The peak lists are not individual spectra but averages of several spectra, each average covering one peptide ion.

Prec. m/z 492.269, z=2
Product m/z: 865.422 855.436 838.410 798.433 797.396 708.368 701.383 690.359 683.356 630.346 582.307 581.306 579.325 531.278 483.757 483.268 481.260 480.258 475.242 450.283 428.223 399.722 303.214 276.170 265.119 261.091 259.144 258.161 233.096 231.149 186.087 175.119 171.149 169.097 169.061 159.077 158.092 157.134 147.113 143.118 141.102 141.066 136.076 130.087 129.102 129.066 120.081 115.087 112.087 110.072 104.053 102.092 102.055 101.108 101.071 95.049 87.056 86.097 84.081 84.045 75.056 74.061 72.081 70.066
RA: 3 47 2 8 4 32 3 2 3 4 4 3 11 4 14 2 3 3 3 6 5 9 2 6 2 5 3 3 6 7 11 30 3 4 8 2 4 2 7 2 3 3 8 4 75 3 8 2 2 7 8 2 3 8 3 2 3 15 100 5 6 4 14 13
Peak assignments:
ion	m/z
y1 +R	175.12
y2 +K	303.21
y3 +F	450.28
y4 +E	579.33
y5 +E	708.37
y6 +F	855.44
y6 2+	428.22
b2 +KF	276.17
y1-NH3	158.09
y5-H2O	690.36
y6-NH3	838.41
b2-H2O	258.16
b2-NH3	259.14
a1	101.11
p-H2O 2+	483.27
p-NH3 2+	483.76
imm E-H2O	84.05
imm K-NH3	84.08
imm E	102.06
imm R-NH3	112.09
imm F	120.08
Rank 1: KFEEFKR [0.99]
Mods: none
Bonds covered: 6 of 6
From protein: Peptide chain release factor RF3 (prfC, P0A7I4)
Position in protein: 481-487
Organism: Escherichia coli
Order not shown by the fragments: none

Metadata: The specimen is from Escherichia coli. These are HCD spectra.